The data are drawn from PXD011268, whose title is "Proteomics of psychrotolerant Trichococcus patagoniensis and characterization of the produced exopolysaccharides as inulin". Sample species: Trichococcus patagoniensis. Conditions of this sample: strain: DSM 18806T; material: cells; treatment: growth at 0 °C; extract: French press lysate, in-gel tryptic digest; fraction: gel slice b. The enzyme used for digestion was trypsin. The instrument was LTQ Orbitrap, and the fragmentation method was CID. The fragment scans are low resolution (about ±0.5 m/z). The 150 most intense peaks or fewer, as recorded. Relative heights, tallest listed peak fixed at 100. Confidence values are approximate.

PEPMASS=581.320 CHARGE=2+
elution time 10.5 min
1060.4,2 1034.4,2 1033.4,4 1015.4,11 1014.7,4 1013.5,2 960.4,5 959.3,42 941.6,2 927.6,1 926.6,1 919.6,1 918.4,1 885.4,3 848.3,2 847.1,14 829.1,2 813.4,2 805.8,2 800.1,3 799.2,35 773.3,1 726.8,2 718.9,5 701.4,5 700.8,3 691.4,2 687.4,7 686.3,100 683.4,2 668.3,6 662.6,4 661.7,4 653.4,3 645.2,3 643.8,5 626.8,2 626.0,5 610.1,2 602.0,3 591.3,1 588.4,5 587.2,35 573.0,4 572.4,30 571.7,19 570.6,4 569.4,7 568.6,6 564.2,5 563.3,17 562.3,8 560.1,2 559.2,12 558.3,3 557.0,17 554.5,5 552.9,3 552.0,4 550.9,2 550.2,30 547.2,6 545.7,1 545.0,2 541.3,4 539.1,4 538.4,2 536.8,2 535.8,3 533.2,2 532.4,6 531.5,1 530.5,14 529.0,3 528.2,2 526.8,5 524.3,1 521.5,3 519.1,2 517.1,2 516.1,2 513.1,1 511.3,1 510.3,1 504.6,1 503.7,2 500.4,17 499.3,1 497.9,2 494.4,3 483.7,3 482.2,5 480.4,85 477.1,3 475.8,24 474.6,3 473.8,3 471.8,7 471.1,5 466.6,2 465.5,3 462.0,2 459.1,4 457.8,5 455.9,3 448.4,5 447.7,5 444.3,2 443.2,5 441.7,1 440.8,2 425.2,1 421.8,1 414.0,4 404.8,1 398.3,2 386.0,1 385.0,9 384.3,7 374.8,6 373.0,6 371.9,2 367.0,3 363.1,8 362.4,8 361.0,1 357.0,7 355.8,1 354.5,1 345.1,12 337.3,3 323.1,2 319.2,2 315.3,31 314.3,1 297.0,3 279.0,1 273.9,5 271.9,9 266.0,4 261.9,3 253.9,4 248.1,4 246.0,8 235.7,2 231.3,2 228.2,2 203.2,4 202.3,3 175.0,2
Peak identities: y3 +PAK (315.3), y4 +K (443.2), y5 +G (500.4), y6 +S (587.2), y7 +V (686.3), y8 +I (799.2), y9 +C[Carbamidomethyl] (959.3), y9++ (480.4), y10++ +T (530.5), b3 +TTC[Carbamidomethyl] (363.1), b4 +I (475.8), b8 (847.1), b10 +PA (1015.4), y7-H2O (668.3), b3-H2O (345.1), b5-H2O (557.0), a2 (175.0), precursor-H2O++ (572.4), y4 isotope (444.3), y7 isotope (687.4), y8 isotope (800.1), y9 isotope (960.4)
Assignment: TTC[Carbamidomethyl]IVSGKPAK [firm, 99%]
PTMs: carbamidomethylation on C3; Explained intensity: 52%; Bond coverage: 9 of 10; Species: Trichococcus patagoniensis; Neutral mass: 1160.625 Da